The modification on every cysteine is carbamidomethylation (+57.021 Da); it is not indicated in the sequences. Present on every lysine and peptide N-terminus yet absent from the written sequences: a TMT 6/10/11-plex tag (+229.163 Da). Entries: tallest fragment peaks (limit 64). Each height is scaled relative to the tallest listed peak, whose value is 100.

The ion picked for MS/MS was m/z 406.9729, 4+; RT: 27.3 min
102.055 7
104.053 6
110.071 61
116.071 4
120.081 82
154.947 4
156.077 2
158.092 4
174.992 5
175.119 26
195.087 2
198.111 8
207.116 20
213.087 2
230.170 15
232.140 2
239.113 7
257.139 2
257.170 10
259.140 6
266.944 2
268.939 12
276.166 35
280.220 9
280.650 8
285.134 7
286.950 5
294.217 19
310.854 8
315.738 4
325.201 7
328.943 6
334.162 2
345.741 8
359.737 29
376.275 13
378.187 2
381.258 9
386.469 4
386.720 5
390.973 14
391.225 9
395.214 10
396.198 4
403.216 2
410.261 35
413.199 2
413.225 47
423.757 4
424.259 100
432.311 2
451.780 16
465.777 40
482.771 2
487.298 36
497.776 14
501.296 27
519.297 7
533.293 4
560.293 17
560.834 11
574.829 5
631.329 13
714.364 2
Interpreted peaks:
175.119 → y1 +R
276.166 → y2 +T
413.225 → y3 +H
207.116 → y3^2
560.293 → y4 +F
280.650 → y4^2
631.329 → y5 +A
294.217 → b1^2 +K
359.737 → b2^2 +M
424.259 → b3^2 +E
497.776 → b4^2 +M[+15.9949]
533.293 → b5^2 +A
158.092 → y1-NH3
259.140 → y2-NH3
395.214 → y3-H2O
396.198 → y3-NH3
198.111 → y3-H2O^2
714.364 → y6-CH4SO
390.973 → p-CH4SO^4
239.113 → int. HT
257.139 → int. FH-CO
285.134 → int. FH
102.055 → E immonium
104.053 → M immonium
110.071 → H immonium
120.081 → F immonium
230.170 → whole tag
391.225 → p-CH4SO^4 isotope
Assignment: KMEM[+15.9949]AFHTR (prob. 98%)
Modified residues: oxidation on M4
Chemical formula: C65[13C]8H119N17[15N]2O18S2
Explained intensity: 64%
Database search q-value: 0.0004
Protein's organism: Rattus norvegicus

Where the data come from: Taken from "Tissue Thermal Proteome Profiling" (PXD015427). The sample analysed here came from Rattus norvegicus. Digested with trypsin. Data were collected with HCD fragmentation on Q Exactive.